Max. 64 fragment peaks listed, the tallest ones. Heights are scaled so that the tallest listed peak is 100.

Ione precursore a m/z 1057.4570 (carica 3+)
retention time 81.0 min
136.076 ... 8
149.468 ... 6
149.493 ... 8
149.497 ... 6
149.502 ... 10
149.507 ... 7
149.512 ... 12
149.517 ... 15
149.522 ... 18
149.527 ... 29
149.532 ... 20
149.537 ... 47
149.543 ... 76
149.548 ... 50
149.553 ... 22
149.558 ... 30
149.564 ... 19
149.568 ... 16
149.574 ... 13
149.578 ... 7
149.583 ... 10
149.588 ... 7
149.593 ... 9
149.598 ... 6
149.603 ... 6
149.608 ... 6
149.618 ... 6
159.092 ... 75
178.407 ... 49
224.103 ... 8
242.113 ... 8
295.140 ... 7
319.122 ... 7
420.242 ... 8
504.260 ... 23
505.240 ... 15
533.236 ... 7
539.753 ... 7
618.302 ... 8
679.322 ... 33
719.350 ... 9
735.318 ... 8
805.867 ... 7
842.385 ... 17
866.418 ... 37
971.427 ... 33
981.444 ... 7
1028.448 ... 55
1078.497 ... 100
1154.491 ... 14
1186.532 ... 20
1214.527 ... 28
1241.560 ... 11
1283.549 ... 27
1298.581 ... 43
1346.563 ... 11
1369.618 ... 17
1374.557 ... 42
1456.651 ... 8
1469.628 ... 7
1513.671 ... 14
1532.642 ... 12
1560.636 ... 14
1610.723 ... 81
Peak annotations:
y(9)+	1078.497
y(15)+	1610.723
W immonium	159.092
b(7)+	1028.448
y(11)+	1298.581
b(9)+	1374.557
y(7)+	866.418
b(6)+	971.427
b(4)+	679.322
b(8)+	1214.527
y(4)+	504.260
a(8)+	1186.532
b(5)+	842.385
y(12)+	1369.618
y(14)+	1513.671
b(10)+	1560.636
a(10)+	1532.642
y(10)+	1241.560
a(9)+	1346.563
y(6)+	719.350
Y immonium	136.076
y(13)+	1456.651
int PGS-H2O	224.103
b(1)+	420.242
int PGS	242.113
y(5)+	618.302
y(15)++	805.867
y(9)++	539.753
int PGSAGY	533.236
y(8)+	981.444
Likeliest peptide: (+304.21)-DGSDYEGWC(+57.02)WPGSAGYPDFTNPTMR
Assignment confidence: 0.99
Elemental formula: C134[13C]7H193N33[15N]2O45S2 | Bond coverage: 19 of 24 | Protein match: Neutral alpha-glucosidase AB (GANAB, Q14697) | Residues: 494-518 | Species: Homo sapiens | Precursor neutral mass: 3169.349 Da

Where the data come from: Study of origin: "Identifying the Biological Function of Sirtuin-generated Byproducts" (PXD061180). organism=Homo sapiens. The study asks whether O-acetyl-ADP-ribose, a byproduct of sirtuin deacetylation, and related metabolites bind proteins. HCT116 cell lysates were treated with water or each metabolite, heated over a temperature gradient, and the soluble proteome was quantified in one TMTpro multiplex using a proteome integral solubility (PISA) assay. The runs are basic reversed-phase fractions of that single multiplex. Experimental condition: strain: HCT116; material: cell lysate; extract: soluble fraction after 48-58 °C heat gradient; multiplexed treatments: water control, O-acetyl-ADP-ribose, ADP-ribose, nicotinamide, NAD, AMP (1 mM each). Digest: trypsin. Note that the data were acquired on Orbitrap Fusion Lumos with HCD fragmentation.